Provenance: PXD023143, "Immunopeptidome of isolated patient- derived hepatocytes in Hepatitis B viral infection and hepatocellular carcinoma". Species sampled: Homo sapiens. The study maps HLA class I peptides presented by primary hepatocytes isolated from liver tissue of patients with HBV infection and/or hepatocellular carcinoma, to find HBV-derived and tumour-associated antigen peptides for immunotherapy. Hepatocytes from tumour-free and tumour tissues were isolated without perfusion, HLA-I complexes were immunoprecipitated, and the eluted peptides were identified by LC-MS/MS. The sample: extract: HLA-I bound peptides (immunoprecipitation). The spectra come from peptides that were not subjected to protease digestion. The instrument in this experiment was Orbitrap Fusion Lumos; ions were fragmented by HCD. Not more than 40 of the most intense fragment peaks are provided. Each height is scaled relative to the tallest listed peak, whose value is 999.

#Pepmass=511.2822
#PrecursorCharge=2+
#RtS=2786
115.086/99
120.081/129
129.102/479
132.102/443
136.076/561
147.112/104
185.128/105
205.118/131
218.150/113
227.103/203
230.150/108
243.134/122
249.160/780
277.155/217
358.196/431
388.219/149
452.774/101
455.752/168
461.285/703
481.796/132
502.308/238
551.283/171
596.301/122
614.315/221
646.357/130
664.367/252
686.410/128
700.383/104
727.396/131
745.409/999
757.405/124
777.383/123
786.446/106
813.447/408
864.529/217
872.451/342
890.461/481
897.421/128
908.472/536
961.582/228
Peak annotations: {"132.102": "y1", "136.076": "imm Y", "227.103": "internal PE", "230.150": "internal TK", "243.134": "y2-H2O", "249.160": "a2", "277.155": "b2", "358.196": "y3", "388.219": "internal TKGT", "646.357": "b6-H2O", "664.367": "b6", "727.396": "y7-H2O", "745.409": "y7", "872.451": "b8-H2O", "890.461": "b8", "908.472": "y8"}
Best hit: IYTKGTPEI
Probability correct: 0.99
PTMs: none; Calculated mass: 1020.5492 Da; Error: +0.7 ppm; Source protein: PH and SEC7 domain-containing protein 3 (PSD3, Q9NYI0); Residues: 532-540